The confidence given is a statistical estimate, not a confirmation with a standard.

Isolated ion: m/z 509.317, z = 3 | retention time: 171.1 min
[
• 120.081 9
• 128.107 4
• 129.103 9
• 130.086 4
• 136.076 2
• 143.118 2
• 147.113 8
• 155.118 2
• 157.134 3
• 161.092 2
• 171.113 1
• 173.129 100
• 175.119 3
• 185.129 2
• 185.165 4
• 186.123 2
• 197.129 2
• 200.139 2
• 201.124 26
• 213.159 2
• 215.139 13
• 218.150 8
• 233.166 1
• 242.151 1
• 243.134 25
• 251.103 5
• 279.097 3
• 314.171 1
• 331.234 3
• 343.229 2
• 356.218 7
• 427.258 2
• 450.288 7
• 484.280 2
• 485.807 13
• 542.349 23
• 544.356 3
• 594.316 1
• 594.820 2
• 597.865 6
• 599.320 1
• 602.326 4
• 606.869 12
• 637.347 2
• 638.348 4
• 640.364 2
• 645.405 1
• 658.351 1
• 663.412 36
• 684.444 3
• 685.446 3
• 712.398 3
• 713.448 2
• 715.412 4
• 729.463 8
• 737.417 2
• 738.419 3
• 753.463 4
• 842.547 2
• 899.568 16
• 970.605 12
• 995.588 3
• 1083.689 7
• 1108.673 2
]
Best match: TVLELAGIK[Carbamidomethyl]NVLAK (medium, 75%)
Fragment ions:
147.11  y1
218.15  y2
331.23  y3
729.46  y6
842.55  y7
899.57  y8
450.29  y8²⁺
970.61  y9
485.81  y9²⁺
1083.69  y10
542.35  y10²⁺
606.87  y11²⁺
663.41  y12²⁺
201.12  b2
129.10  y1-H2O
130.09  y1-NH3
200.14  y2-H2O
597.87  y11-H2O²⁺
173.13  a2
143.12  internal-GI-CO
157.13  internal-LA-CO
171.11  internal-GI
185.13  internal-LA
185.17  internal-VL-CO
213.16  internal-VL
215.14  internal-LE-CO
242.15  internal-LAG
243.13  internal-LE
314.17  internal-ELA
356.22  internal-LEL
427.26  internal-LELA

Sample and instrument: Recorded for this sample: organism: Synechococcus; treatment: cyanophage infection. Protease used: trypsin. For these measurements the instrument was Q Exactive and fragmentation was done by HCD.